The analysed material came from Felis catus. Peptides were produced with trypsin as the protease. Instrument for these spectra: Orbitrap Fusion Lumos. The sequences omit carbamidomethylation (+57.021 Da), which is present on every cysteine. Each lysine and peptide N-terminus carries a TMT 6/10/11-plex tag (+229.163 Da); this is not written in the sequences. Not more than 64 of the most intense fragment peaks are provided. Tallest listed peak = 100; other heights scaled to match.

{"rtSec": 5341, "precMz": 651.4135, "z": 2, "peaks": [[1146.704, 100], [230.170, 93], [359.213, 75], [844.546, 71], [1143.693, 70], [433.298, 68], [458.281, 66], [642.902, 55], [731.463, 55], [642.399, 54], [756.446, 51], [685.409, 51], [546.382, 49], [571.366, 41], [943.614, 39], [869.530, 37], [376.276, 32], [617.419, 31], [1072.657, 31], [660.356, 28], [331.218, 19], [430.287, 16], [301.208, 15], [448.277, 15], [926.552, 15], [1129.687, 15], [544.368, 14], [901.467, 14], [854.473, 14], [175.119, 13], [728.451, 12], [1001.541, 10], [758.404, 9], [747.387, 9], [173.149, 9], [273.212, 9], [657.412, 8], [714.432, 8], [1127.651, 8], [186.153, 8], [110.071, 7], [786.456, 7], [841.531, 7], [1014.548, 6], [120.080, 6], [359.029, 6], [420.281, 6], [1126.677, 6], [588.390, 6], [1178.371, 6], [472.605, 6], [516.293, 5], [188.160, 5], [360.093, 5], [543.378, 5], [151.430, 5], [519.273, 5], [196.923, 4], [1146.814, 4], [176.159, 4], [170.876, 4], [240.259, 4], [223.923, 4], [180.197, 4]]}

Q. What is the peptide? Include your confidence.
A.
- EVLNALGK - 99%

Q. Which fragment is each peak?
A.
intact tag	230.17
b1	359.21
y6	844.55
y2	433.30
b2	458.28
precursor-NH3(2+)	642.90
y5	731.46
b5	756.45
b4	685.41
y3	546.38
b3	571.37
y7	943.61
b6	869.53
y1	376.28
y4	617.42
a1	331.22
a2	430.29
b7	926.55
a5	728.45
a4	657.41
y5-NH3	714.43
a6	841.53
Likely also present: AFPDSPGLIR (2+, m/z 651.37): y1 175.12, b2 448.28, b4 660.36, b5 747.39, y8 854.47, b7 901.47, y9 1001.54, b8 1014.55